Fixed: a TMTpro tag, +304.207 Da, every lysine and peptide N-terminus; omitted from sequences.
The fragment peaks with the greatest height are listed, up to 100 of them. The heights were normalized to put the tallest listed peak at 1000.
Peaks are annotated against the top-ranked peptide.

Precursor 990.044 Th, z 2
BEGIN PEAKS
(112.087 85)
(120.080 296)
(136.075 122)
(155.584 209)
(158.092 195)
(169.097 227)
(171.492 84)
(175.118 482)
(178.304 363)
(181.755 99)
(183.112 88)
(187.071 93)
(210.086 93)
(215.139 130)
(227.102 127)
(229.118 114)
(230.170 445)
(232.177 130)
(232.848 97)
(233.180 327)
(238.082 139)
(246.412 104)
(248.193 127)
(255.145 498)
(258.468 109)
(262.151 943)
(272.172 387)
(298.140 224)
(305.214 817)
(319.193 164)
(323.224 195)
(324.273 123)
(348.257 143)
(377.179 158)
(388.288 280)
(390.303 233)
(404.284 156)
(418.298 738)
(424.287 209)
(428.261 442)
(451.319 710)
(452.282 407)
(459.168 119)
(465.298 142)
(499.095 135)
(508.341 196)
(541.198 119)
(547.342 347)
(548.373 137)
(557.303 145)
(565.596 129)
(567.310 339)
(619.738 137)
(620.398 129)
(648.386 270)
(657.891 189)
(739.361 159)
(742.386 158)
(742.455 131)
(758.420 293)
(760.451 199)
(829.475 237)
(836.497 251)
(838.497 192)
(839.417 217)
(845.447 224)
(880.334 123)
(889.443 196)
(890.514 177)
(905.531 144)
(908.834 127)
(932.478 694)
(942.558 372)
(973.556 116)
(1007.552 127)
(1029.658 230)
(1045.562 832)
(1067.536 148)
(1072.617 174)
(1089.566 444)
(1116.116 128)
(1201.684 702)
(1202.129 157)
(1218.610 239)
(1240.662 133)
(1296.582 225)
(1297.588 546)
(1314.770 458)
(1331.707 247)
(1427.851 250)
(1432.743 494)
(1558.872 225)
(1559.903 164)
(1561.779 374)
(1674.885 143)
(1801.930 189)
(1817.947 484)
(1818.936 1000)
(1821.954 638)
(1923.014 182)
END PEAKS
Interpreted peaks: y(1) +R 175.118, y(2) +P 272.172, y(4) +GV 428.261, y(5) +E 557.303, y(7) +QG 742.386, y(8) +F 889.443, y(10) +TV 1089.566, y(11) +E 1218.610, y(12) +L 1331.707, y(13) +T 1432.743, y(14) +E 1561.779, b(1) +L 418.298, b(2) +E 547.342, b(3) +T 648.386, b(5) +LE 890.514, y(1)-NH3 158.092, y(2)-NH3 255.145, b(6)-H2O 973.556, b(7)-H2O 1072.617, a(1) 390.303, a(3) 620.398, imm R-NH3 112.087, imm F 120.080, tag ion 305.214
Match: LETLETVFQGEGVPR (0.99)
Calculated mass: 1978.0696 Da
Cleavages seen: 11 of 14
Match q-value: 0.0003
Residues the ladder does not order: T6-V7, Q9-G10, G12-V13

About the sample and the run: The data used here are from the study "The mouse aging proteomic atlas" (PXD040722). Organism: Mus musculus. Sample conditions: strain: C57BL/6J; genotype: wild type; mixed in run: ages 6, 15, 24 and 30 months. The digesting enzyme was trypsin. The peptides were measured on Orbitrap Fusion Lumos.